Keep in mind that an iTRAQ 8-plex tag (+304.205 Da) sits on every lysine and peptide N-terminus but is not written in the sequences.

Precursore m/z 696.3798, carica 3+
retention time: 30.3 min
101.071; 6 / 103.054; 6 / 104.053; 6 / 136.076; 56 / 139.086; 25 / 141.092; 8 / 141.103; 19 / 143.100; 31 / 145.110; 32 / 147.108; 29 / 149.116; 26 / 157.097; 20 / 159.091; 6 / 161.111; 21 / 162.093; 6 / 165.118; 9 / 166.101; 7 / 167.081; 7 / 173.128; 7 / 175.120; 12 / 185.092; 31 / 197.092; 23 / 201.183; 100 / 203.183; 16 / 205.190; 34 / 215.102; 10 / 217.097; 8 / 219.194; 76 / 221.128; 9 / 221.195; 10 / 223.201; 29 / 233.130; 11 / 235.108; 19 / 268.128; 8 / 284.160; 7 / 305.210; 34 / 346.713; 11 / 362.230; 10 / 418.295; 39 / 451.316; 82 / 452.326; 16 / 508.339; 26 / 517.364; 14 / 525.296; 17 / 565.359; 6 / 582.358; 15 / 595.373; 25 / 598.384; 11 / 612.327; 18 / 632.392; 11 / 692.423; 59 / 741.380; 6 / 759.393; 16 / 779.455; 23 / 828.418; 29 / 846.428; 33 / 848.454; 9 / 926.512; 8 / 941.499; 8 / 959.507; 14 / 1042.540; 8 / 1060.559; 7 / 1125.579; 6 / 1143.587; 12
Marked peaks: 451.316 -> y1, 508.339 -> y2, 595.373 -> y3, 692.423 -> y4, 346.713 -> y4 2+, 779.455 -> y5, 926.512 -> y6, 362.230 -> b1, 525.296 -> b2, 612.327 -> b3, 759.393 -> b4, 846.428 -> b5, 959.507 -> b6, 1060.559 -> b7, 741.380 -> b4-H2O, 828.418 -> b5-H2O, 941.499 -> b6-H2O, 1042.540 -> b7-H2O, 1143.587 -> b8-H2O, 136.076 -> imm. Y, 305.210 -> intact tag
Peptide: GYSFSLTTFSPSGK, probability 99%
Elemental formula: C82[13C]14H147N21[15N]2O28
Calculated monoisotopic mass: 2086.1196 Da
Precursor error: -1.0 ppm
Intensity explained: 38%
Cleavages seen: 13 of 13
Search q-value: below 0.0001
Protein's organism: Acanthochromis polyacanthus
Stretches of unproven order: none

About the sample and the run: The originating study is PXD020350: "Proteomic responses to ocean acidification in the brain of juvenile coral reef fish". Derived from Acanthochromis polyacanthus. Sample details: material: whole brain; time: juvenile, 5 weeks old; extract: protein, tryptic peptides, SCX fractionated; mixed channels: control and elevated CO2 (short-term, long-term, inter-generational) for sensitive and tolerant parental phenotypes. The digest was prepared with trypsin. MS used: Q Exactive HF.